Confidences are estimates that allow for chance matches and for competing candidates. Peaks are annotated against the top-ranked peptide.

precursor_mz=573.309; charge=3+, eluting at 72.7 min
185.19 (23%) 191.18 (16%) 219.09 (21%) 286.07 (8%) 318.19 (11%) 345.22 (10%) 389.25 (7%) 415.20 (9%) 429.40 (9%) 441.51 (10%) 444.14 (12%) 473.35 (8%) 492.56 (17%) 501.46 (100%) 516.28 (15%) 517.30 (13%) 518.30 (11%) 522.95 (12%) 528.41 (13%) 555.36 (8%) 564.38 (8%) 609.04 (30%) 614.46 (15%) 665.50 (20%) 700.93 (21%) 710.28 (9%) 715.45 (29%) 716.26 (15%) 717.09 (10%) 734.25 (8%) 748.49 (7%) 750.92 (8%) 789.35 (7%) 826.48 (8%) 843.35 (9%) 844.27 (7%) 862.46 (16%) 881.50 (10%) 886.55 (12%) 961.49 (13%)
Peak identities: b2 (185.19) | b4 or b8-H2O^2 (429.40) | y4 (501.46) | b5 (528.41) | y5 (614.46) | y6 (715.45) | y6 M+1 (716.26) | y7-NH3 (826.48)
Leading candidate: LAEDVVTFQTLPTQR (99%)
Intensity explained: 36%
Neutral mass: 1716.905 Da
Residues the ladder does not order: L1-A2, E3-V5, V6-Q9, P12-R15

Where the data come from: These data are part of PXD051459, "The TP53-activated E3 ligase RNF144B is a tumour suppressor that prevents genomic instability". The sample analysed here came from Mus musculus. Proteins were cut into peptides with trypsin. Fragmentation: HCD; instrument: Orbitrap Eclipse. Fragments were measured at unit resolution, so match them within 0.5 m/z.